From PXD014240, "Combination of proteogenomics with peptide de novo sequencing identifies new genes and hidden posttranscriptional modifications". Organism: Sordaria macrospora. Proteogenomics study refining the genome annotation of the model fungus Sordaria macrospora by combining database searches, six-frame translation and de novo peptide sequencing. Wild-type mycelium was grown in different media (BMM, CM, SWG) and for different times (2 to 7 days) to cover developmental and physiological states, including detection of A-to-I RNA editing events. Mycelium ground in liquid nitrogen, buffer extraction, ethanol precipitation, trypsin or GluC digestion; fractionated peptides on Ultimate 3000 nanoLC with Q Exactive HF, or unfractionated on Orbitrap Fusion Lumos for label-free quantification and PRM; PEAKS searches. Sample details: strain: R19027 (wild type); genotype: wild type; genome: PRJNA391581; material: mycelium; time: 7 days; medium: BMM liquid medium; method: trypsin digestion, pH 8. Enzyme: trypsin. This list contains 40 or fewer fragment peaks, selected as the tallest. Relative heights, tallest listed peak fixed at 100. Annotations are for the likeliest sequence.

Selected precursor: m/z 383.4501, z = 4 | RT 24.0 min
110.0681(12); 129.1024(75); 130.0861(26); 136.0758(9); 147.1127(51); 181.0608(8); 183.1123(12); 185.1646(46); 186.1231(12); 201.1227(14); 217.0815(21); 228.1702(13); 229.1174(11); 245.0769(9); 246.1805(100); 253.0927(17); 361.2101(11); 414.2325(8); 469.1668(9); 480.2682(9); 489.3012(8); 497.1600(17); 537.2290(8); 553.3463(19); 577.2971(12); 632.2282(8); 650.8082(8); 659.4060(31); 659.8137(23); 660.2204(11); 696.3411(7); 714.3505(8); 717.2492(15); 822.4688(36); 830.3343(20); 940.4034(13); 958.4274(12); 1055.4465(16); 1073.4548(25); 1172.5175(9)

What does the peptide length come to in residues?
It contains 13 residues.

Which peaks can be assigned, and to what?
y1-H2O: 129.10
y1-NH3: 130.09
Y immonium: 136.08
y1: 147.11
a2: 185.16
int LD-CO: 201.12
int DE-CO: 217.08
y2-H2O: 228.17
int LD: 229.12
int DE: 245.08
y2: 246.18
int DH: 253.09
y3: 361.21
int GLKD: 414.23
y8²⁺: 480.27
y4: 489.30
int DEDH: 497.16
y11-H2O²⁺: 650.81
y6: 659.41
y11²⁺: 659.81
y7: 822.47

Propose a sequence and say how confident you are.
1) VLDEDHYGLKDVK (99%)

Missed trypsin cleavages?
The count is 1, after K10.

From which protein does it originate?
Lon protease homolog, mitochondrial (PIM1, A0A8S9A5D7), residues 556 to 568.